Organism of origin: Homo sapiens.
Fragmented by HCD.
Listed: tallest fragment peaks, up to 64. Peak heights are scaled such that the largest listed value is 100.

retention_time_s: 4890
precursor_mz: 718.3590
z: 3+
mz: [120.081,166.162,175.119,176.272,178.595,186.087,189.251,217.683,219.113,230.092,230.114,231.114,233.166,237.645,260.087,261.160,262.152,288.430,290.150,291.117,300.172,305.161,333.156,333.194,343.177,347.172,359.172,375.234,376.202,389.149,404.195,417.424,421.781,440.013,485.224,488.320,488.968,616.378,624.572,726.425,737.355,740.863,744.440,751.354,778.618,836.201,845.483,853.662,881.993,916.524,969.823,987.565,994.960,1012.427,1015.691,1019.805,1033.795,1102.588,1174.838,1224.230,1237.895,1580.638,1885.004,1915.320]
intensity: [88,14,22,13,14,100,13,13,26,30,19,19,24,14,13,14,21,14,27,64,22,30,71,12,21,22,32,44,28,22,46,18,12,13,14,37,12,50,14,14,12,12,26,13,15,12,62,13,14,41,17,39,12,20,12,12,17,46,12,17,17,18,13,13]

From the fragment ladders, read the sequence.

The precursor sits at m/z 718.3590 with charge 3+, so the neutral mass is 2152.055 Da.

For the y series, read from the C-terminus and start from water plus a proton (19.018):
y1 175.119: +156.101 = R
y2 262.152: +87.033 = S
y3 375.234: +113.082 = L/I
y4 488.320: +113.086 = L/I
y5 616.378: +128.058 = Q
y6 744.440: +128.062 = Q
y7 845.483: +101.043 = T
y8 916.524: +71.041 = A
y9 987.565: +71.041 = A
y10 1102.588: +115.023 = D
From the last y ion to the intact peptide (MH+): 1050.47 = an unassigned stretch

From the N-terminus, the b series, with one proton (1.007) as its origin:
b2 186.087: +185.080 = a gap that may be A + N, or G + Q (this step gives no order)
b3 333.156: +147.069 = F
b4 404.195: +71.039 = A

From b 404.195, y 1102.588 and the neutral mass: 647.29 = an unassigned stretch

Putting the steps together: [gap 185.080]FA[gap 647.29]DAATQQLLSR. This is not a full sequence. Mass does not tell L from I, so L stands for either.

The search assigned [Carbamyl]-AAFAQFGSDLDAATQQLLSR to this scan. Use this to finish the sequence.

- [Carbamyl]-AA: calculated 185.080, observed 185.080
- QFGSDL: calculated 647.291, observed 647.29
The peptide's calculated mass is 2152.055 Da.

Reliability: 0.99
Peak assignments:
| m/z | ion |
|---|---|
| 120.081 | immonium F |
| 175.119 | y1 |
| 186.087 | b2 |
| 219.113 | internal AF |
| 230.114 | internal TQ |
| 260.087 | internal GSD |
| 262.152 | y2 |
| 290.150 | internal AFA |
| 305.161 | a3 |
| 333.156 | b3 |
| 347.172 | internal FAQ |
| 375.234 | y3 |
| 404.195 | b4 |
| 488.320 | y4 |
| 616.378 | y5 |
| 726.425 | y6-H2O |
| 744.440 | y6 |
| 845.483 | y7 |
| 916.524 | y8 |
| 987.565 | y9 |
| 1102.588 | y10 |